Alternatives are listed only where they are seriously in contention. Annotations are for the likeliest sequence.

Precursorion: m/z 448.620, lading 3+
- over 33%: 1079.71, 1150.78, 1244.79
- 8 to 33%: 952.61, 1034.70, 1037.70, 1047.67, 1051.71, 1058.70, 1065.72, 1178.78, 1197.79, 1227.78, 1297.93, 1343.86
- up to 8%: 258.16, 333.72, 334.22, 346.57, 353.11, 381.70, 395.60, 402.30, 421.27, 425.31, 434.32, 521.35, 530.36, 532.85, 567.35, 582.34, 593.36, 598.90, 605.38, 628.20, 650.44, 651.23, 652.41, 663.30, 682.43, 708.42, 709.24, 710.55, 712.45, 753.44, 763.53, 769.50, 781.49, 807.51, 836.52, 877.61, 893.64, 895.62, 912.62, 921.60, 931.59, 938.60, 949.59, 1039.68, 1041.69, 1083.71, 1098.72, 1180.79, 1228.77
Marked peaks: {"y8": 1058.70, "y9": 1244.79, "b7": 952.61, "b9": 1178.78, "y8-NH3": 1041.69, "y8-NH3 2+": 521.35, "y9-NH3": 1227.78, "b8-H2O": 1047.67, "a2": 258.16, "a9": 1150.78, "parent": 1343.86, "y9-NH3 13C": 1228.77}
Candidates:
- VWLRLRKILF	95%
Calculated monoisotopic mass: 1342.8601 Da
Explained intensity: 50%
Backbone bonds with an ion: 4 of 9
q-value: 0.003
Source protein: Lysophosphatidylserine lipase ABHD12 (ABHD12, Q8N2K0)
Protein positions: 68-77
Measured neutral mass: 1342.838 Da

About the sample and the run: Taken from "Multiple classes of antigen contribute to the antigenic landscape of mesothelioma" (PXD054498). Taxonomy: Homo sapiens. Prep note: protease digestion skipped. Spectrometer: Bruker Daltonics timsTOF series.